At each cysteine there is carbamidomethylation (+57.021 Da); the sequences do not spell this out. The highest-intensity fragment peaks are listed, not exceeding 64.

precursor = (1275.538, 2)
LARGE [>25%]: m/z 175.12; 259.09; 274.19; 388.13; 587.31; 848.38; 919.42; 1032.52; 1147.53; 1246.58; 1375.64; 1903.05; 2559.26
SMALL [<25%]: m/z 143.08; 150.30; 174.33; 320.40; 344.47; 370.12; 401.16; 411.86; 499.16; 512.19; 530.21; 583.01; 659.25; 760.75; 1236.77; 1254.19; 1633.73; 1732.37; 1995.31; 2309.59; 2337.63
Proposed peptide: AAEEEEEEEEEVDLACTPTDVR
Est. probability: 99%
Other candidates: none
Mods: only the fixed ones | Explained intensity: 67% | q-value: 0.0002 | Protein: G1/S-specific cyclin-D1 (CCND1, P24385) | Location: 270-291 | Organism: Homo sapiens
Annotation:
ion	m/z
b2	143.08
y1	175.12
EE internal	259.09
y2	274.19
EEE-H2O internal	370.12
EEE internal	388.13
b4	401.16
b5-H2O	512.19
b5	530.21
y5	587.31
b6	659.25
y7	848.38
y8	919.42
y9	1032.52
y10	1147.53
y12	1375.64
y14	1633.73

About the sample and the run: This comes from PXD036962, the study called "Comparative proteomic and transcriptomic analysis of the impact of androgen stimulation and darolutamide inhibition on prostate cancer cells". Species sampled: Homo sapiens. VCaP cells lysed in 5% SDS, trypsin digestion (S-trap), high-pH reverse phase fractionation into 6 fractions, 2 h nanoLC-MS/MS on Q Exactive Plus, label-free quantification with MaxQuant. Sample conditions: strain: VCaP; material: prostate cancer cell line. enzyme=trypsin. Instrument: Q Exactive Plus, HCD.